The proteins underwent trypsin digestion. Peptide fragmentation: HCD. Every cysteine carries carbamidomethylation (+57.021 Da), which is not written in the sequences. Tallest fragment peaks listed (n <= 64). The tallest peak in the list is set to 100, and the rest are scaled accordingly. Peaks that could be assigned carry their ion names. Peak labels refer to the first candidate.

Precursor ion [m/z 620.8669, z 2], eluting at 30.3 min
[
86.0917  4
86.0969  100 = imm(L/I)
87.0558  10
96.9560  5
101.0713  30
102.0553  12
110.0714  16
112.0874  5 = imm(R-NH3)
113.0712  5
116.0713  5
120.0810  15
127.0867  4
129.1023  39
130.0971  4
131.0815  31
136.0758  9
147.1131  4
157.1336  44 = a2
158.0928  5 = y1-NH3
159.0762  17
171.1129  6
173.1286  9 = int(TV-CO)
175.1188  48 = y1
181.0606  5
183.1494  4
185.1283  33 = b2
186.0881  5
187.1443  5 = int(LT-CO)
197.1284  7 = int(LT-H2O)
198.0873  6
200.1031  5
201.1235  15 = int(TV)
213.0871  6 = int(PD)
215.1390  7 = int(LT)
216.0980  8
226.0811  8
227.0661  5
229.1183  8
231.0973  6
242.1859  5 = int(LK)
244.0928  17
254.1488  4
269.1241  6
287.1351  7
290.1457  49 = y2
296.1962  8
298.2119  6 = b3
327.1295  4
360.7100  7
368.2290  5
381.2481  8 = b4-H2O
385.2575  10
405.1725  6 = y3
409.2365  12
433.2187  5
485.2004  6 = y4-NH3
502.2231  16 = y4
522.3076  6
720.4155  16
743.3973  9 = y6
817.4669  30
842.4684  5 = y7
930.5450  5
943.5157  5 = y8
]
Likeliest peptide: AILTVLKPDDR
ID confidence: confident, 99%
Calculated monoisotopic mass: 1239.7187 Da; Mass error: +0.5 ppm; Precursor neutral mass: 1239.719 Da; Stretches of unproven order: A1-I2, L6-K7